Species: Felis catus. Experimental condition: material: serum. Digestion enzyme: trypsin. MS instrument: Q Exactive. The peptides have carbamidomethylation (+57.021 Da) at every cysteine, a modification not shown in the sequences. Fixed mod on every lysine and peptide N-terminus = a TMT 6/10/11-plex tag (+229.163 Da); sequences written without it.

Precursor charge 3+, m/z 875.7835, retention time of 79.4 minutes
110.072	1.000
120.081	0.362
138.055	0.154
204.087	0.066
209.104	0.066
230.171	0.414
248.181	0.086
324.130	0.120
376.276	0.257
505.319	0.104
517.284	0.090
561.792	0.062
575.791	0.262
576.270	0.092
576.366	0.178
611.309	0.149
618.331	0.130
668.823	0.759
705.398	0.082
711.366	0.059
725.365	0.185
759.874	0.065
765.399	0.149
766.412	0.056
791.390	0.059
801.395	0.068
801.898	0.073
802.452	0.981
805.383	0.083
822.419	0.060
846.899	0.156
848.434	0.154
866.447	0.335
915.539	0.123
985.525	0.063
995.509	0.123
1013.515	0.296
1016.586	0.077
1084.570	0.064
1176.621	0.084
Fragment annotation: [(376.276, "y1"), (505.319, "y2"), (705.398, "y4"), (802.452, "y5"), (915.539, "y6"), (1016.586, "y7"), (1176.621, "y8"), (517.284, "b3"), (618.331, "b4"), (765.399, "b5"), (866.447, "b6"), (1013.515, "b7"), (575.791, "b8++"), (611.309, "b9++"), (668.823, "b10++"), (725.365, "b11++"), (805.383, "b12++"), (848.434, "b6-H2O"), (995.509, "b7-H2O"), (846.899, "b13-H2O++"), (985.525, "a7"), (209.104, "HA internal"), (324.130, "HAD internal"), (110.072, "imm H"), (120.081, "imm F"), (230.171, "whole tag")]
Best candidate: SAETFTFHADLCTLPEAEK - 0.99
Modified residues: only the fixed ones
Elemental formula: C111[13C]8H183N25[15N]2O37S
Theoretical neutral mass: 2624.3198 Da
Error: +3.4 ppm
Matched intensity: 85%
Bond coverage: 15 of 18
Organism: Felis catus
Neutral mass: 2624.329 Da
Specificity: one end was not made by the enzyme